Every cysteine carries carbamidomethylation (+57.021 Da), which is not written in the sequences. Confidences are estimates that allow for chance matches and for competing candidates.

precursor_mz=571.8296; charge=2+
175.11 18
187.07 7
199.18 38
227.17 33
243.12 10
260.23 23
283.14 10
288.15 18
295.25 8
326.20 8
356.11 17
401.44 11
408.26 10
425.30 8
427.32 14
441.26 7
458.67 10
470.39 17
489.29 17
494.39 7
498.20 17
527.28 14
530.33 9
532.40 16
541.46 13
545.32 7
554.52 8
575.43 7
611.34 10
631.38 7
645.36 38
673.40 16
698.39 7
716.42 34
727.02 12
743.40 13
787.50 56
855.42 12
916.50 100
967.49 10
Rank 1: LLEAADELLR (0.99)
PTMs: none; Chemical formula: C50H87N13O17; Monoisotopic mass: 1141.6343 Da; Error: +9.1 ppm; Share of listed intensity explained: 62%; Cleavages seen: 8 of 9; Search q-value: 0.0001; Measured neutral mass: 1141.645 Da; Order not shown by the fragments: none
Fragment assignments: 916.50 is y8, 787.50 is y7, 645.36 is y5, 199.18 is a2, 716.42 is y6, 227.17 is b2, 175.11 is y1, 288.15 is y2, 498.20 is b5, 356.11 is b3, 427.32 is b4, 855.42 is b8, 401.44 is y3, 458.67 is y8²⁺, 530.33 is y4, 698.39 is y6-H2O

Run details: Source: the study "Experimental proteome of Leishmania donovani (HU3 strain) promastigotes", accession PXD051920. Organism of origin: Leishmania donovani. Recorded for this sample: strain: HU3; material: promastigote cells; time: mid-logarithmic growth phase; medium: RPMI with 10% fetal bovine serum and hemin. Digested with trypsin. Run on LTQ Orbitrap Velos. Fragments were measured at unit resolution, so match them within 0.5 m/z.